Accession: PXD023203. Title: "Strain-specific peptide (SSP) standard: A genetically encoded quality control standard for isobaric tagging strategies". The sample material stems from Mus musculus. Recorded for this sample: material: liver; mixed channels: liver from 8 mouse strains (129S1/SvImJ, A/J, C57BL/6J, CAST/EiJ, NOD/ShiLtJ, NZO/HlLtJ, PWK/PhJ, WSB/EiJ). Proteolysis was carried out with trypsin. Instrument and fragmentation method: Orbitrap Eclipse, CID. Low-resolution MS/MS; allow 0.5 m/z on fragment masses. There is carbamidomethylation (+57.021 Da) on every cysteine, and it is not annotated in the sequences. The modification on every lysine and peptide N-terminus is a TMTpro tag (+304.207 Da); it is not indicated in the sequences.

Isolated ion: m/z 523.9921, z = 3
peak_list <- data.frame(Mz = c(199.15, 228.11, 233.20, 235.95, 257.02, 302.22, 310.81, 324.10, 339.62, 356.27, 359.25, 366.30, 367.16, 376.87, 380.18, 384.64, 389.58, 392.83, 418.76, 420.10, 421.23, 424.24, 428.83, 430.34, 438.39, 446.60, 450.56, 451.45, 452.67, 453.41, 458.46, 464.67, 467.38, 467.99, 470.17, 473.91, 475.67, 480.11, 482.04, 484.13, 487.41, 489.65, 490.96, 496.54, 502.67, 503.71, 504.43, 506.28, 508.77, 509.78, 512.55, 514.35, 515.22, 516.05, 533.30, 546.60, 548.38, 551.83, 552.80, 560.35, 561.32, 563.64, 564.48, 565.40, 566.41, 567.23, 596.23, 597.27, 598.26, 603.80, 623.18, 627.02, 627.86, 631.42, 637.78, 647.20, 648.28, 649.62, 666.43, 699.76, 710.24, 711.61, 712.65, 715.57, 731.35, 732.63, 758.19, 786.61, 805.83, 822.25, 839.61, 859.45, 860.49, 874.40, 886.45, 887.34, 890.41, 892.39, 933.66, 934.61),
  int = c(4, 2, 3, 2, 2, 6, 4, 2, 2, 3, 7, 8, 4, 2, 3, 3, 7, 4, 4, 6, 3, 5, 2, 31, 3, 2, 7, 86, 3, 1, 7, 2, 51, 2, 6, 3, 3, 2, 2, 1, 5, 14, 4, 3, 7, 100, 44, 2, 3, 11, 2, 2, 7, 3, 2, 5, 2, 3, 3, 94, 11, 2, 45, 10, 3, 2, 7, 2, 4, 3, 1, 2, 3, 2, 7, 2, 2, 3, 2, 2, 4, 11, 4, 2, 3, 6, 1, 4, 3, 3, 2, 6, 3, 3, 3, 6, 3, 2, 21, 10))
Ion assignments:
mz,ion
430.34,b5++
451.45,y1
503.71,b6++
504.43,b2
560.35,b7++
564.48,y2
565.40,y2 isotope
711.61,y3
712.65,y3 isotope
839.61,y4
What it could be:
1. AQVQQFLK (almost certain, 99%)
Mods: only the fixed ones | Calculated mass: 1568.9536 Da | Matched intensity: 51% | Source protein: WASH complex subunit 5 (Washc5, Q8C2E7) | Position in protein: 339-346 | Order not shown by the fragments: A1-Q2, V3-Q4